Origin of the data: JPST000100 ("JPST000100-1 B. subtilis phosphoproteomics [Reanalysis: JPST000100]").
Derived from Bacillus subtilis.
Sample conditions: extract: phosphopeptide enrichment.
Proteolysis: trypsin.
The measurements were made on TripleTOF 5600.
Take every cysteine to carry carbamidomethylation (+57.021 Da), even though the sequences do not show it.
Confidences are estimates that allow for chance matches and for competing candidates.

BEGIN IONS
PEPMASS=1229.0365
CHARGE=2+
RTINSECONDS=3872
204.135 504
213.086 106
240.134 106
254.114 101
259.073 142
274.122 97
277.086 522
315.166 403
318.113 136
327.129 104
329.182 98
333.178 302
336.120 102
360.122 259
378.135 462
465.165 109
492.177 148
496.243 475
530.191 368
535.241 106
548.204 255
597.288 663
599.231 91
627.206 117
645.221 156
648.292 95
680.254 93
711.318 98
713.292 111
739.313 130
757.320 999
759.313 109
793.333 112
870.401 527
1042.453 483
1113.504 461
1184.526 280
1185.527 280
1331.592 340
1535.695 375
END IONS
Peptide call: STM(ox)ETNIEGFFAAGDICTYEGK (0.99)
Mass error: +3.0 ppm; Share of listed intensity explained: 84%; Bonds covered: 16 of 21; Taxon: Bacillus subtilis; Observed mass: 2456.058 Da
Identified fragments:
mz,ion
204.135,y2
259.073,internal M(ox)E-H2O
274.122,internal IC
277.086,internal M(ox)E
315.166,y3-H2O
318.113,b3-H2O
329.182,internal TNI
333.178,y3
336.120,b3
360.122,internal TM(ox)E-H2O
378.135,internal TM(ox)E
465.165,b4
492.177,internal M(ox)ETN
496.243,y4
548.204,b5-H2O
597.288,y5
680.254,b6
739.313,y6-H2O
757.320,y6
793.333,b7
870.401,y7
1042.453,y9
1113.504,y10
1184.526,y11
1185.527,y21++
1331.592,y12
1535.695,y14